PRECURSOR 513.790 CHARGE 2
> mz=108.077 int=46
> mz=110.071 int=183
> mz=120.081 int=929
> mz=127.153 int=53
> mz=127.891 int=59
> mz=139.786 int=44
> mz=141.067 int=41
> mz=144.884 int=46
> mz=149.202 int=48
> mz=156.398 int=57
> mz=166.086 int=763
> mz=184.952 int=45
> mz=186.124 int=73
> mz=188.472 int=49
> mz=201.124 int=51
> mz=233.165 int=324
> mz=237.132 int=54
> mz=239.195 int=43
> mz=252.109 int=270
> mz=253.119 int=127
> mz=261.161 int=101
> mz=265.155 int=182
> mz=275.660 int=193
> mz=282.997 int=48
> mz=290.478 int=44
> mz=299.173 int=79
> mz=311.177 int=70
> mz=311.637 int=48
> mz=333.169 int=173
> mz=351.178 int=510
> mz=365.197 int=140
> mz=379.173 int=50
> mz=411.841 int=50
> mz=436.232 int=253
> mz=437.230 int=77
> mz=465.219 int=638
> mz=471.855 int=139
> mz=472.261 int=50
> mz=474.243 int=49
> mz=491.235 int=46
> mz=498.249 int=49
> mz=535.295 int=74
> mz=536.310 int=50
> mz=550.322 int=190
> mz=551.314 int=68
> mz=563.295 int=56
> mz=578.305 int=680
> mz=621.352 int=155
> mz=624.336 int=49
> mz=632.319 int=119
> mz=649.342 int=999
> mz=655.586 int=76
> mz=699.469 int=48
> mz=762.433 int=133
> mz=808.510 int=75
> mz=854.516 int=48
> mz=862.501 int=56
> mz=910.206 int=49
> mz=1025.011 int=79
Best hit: NVHNLAIVF
Conf.: very strong
Close rivals: n/a
Mods: none | Chemical formula: C48H75N13O12 | Calculated mass: 1025.5658 Da | Intensity explained: 65% | Backbone bonds with an ion: 6 of 8 | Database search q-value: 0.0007 | From protein: Arf-GAP with Rho-GAP domain, ANK repeat and PH domain-containing protein 1 (ARAP1, Q96P48) | Location: 1102-1110 | Species: Homo sapiens | Stretches of unproven order: N1-H3
Identified fragments: 649.342 b6 | 120.081 immonium F | 166.086 y1 | 578.305 b5 | 465.219 b4 | 351.178 b3 | 252.109 HN internal | 436.232 HNLA internal | 110.071 immonium H | 265.155 y2 | 333.169 b3-18 | 762.433 b7 | 632.319 b6-17 | 299.173 NLA internal | 186.124 a2 | 237.132 VH internal

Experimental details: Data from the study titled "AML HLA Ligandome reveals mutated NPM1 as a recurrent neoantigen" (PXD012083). The sample analysed here came from Homo sapiens. Keep in mind that nobody digested this sample with a protease before measuring it. MS2 fragmentation method: HCD.